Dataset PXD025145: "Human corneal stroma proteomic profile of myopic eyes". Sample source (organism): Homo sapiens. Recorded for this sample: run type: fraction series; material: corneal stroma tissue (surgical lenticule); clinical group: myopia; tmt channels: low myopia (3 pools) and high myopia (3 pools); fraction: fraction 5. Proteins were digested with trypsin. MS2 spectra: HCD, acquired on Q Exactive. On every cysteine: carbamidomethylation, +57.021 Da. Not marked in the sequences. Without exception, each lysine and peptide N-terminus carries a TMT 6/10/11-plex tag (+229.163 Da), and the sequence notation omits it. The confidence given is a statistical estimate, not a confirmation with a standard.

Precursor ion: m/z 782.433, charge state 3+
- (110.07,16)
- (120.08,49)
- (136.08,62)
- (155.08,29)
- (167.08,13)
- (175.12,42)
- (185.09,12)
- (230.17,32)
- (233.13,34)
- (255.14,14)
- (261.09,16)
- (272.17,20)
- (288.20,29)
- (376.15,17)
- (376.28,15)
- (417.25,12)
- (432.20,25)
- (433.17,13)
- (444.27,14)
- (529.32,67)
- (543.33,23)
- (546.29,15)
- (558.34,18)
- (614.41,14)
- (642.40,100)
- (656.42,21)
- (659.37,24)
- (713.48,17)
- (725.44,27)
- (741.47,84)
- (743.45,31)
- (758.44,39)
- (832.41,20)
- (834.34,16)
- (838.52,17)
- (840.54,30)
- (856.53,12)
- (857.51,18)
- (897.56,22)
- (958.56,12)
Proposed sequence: LGELVVGPYDN(deam)TVVLEELR, probability 0.75; alternatively LGELVVGPYDNTVVLEELR selected as M+1, probability 0.15
Protein: Collagen alpha-1(XII) chain (COL12A1, Q99715)
Protein's organism: Homo sapiens
Neutral mass: 2344.277 Da
Annotated peaks (first sequence):
- (110.07,16) = ?
- (120.08,49) = ?
- (136.08,62) = Imm-Y
- (155.08,29) = int(GP)
- (167.08,13) = ?
- (175.12,42) = y1
- (185.09,12) = ?
- (230.17,32) = cleaved tag
- (233.13,34) = ?
- (255.14,14) = ?
- (261.09,16) = ?
- (272.17,20) = ?
- (288.20,29) = y2
- (376.15,17) = int(PYD)
- (376.28,15) = ?
- (417.25,12) = y3
- (432.20,25) = ?
- (433.17,13) = int(GPYD)
- (444.27,14) = ?
- (529.32,67) = b3
- (543.33,23) = ?
- (546.29,15) = y4
- (558.34,18) = ?
- (614.41,14) = a4
- (642.40,100) = b4
- (656.42,21) = ?
- (659.37,24) = y5
- (713.48,17) = a5
- (725.44,27) = ?
- (741.47,84) = b5
- (743.45,31) = ?
- (758.44,39) = y6
- (832.41,20) = ?
- (834.34,16) = ?
- (838.52,17) = ?
- (840.54,30) = b6
- (856.53,12) = ?
- (857.51,18) = y7
- (897.56,22) = b7
- (958.56,12) = y8